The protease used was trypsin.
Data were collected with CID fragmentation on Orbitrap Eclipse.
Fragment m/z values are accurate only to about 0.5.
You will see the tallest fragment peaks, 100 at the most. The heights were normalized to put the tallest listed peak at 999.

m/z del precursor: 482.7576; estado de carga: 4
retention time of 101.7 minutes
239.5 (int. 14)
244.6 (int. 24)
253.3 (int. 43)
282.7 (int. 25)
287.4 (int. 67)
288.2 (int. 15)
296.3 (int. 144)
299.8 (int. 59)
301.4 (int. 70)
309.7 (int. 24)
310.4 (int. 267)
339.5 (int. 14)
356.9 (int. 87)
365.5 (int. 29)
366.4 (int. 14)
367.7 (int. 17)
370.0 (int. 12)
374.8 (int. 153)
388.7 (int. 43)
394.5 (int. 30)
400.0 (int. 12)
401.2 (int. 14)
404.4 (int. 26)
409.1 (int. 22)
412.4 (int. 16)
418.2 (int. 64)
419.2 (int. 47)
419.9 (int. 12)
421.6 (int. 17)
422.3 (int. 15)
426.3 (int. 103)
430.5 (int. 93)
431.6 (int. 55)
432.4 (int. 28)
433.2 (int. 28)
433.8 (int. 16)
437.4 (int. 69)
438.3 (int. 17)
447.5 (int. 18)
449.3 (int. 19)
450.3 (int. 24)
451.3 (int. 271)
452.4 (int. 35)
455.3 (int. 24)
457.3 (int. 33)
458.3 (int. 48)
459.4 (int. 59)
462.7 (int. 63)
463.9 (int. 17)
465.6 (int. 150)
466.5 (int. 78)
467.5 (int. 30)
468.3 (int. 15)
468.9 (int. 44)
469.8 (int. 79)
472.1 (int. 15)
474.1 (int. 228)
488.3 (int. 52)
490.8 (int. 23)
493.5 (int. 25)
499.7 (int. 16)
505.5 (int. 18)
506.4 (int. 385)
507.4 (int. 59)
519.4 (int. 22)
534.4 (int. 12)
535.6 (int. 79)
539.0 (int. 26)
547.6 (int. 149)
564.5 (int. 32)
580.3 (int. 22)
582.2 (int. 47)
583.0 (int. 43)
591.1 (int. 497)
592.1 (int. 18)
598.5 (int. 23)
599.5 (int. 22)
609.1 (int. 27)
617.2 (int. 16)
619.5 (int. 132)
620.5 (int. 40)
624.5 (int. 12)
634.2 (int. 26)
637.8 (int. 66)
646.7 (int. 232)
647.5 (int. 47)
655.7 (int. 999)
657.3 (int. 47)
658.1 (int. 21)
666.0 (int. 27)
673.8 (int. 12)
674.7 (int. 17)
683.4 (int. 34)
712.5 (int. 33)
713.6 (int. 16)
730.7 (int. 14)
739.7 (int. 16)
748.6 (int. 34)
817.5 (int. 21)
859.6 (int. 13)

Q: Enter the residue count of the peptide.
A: Number of residues: 11.

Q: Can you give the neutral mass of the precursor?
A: First m/z − 1.00728, then × 4: 1927.001 Da.

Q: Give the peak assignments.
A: [(451.3, "y1 +K[TMTpro]"), (598.5, "y2 +M[Oxidation]"), (712.5, "y3 +N"), (356.9, "y3++"), (430.5, "y4++ +F"), (465.6, "y5++ +A"), (547.6, "y6++ +Y"), (591.1, "y7++ +S"), (655.7, "y8++ +E"), (506.4, "b2 +[TMTpro]-NS"), (619.5, "b3 +L"), (310.4, "b3++"), (748.6, "b4 +E"), (374.8, "b4++"), (646.7, "y8-H2O++ or y8-NH3++"), (452.4, "y1 iso1"), (507.4, "b2 iso1"), (620.5, "b3 iso1"), (713.6, "y3 iso1")]

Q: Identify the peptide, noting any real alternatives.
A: [TMTpro]-NSLESYAFNM[Oxidation]K[TMTpro], 0.99